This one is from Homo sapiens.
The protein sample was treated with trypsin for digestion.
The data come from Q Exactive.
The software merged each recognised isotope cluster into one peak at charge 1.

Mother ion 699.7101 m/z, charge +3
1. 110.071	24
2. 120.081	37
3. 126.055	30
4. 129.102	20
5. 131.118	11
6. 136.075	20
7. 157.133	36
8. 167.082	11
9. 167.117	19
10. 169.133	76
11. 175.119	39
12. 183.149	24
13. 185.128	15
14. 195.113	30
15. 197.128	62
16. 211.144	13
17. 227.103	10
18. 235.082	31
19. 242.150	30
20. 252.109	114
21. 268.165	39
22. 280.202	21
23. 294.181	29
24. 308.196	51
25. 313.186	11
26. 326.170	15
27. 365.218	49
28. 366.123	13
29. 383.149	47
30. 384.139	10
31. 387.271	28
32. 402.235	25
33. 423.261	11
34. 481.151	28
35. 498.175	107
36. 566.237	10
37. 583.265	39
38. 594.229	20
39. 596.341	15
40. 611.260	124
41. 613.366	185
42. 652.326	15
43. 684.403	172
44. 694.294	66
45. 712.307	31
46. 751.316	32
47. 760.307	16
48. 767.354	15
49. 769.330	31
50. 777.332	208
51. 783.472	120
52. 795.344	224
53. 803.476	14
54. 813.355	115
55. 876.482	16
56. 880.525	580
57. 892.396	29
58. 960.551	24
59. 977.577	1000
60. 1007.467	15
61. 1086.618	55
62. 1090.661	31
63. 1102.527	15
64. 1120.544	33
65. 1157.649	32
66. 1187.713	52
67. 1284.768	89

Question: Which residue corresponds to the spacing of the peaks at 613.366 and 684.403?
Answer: A gap of 71.037 fits alanine (A), residue mass 71.037.

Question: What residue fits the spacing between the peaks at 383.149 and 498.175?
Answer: The observed gap, 115.026, agrees with the residue mass of aspartate (D), 115.027.

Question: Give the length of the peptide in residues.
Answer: 19 amino acid residues.

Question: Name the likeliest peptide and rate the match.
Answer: NHMDITTPPLPPVAPEVLR - secure, 99%

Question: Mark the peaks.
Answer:
175.12  y1
387.27  y3
613.37  y5
684.40  y6
783.47  y7
880.53  y8
977.58  y9
1090.66  y10
1187.71  y11
1284.77  y12
252.11  b2
383.15  b3
498.18  b4
611.26  b5
712.31  b6
813.36  b7
1007.47  b9
1120.54  b10
596.34  y5-NH3
960.55  y9-NH3
235.08  b2-NH3
366.12  b3-NH3
481.15  b4-NH3
594.23  b5-NH3
694.29  b6-H2O
795.34  b7-H2O
892.40  b8-H2O
1102.53  b10-H2O
583.27  a5
167.12  int PP-CO
169.13  int PV-CO
183.15  int PL-CO
195.11  int PP
197.13  int PV
211.14  int PL
227.10  int PE
268.17  int PVA
294.18  int PPV
308.20  int PPL
326.17  int PEV
365.22  int PPVA
110.07  immonium H

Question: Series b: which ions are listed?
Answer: b2, b3, b4, b5, b6, b7, b9 and b10.

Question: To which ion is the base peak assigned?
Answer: It is y9 at m/z 977.577: the last 9 residues (PPVAPEVLR), charge 1+.

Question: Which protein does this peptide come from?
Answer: Constitutive coactivator of PPAR-gamma-like protein 1 (FAM120A, Q9NZB2), residues 539 to 557.

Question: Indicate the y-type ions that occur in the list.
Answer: y1, y3, y5, y6, y7, y8, y9, y10, y11 and y12.